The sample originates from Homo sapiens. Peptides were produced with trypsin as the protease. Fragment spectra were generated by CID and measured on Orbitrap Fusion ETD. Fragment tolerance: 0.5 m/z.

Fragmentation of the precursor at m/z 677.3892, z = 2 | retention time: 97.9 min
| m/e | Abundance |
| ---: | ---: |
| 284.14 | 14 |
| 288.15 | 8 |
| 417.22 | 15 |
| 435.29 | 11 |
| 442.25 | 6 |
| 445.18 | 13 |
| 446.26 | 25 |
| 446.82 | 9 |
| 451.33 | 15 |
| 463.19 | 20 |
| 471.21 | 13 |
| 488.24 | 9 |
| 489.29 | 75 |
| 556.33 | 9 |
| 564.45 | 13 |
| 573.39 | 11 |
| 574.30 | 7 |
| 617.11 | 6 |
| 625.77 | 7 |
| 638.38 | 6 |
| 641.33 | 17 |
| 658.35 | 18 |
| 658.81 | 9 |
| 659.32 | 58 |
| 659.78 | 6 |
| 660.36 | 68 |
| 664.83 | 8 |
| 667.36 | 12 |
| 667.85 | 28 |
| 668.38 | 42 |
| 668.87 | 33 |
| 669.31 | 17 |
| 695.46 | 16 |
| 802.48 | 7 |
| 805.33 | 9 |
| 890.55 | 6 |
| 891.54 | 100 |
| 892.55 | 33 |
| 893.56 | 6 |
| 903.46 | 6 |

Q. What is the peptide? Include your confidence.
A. EIGYPVMIK[+304.2054]
Probability correct: 99%
Lower-ranked matches: nothing close

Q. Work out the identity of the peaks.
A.
y1: 451.33
y2: 564.45
y3: 695.46
y5: 891.54
y5^2+: 446.26
y7^2+: 556.33
b4: 463.19
b6: 659.32
b8: 903.46
b4-18: 445.18
b6-18: 641.33
prec-18^2+: 668.38
y5 iso1: 892.55

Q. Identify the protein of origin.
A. Propionyl-CoA carboxylase alpha chain, mitochondrial (PCCA, P05165), residues 211 to 219.

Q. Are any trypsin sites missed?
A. No site was missed.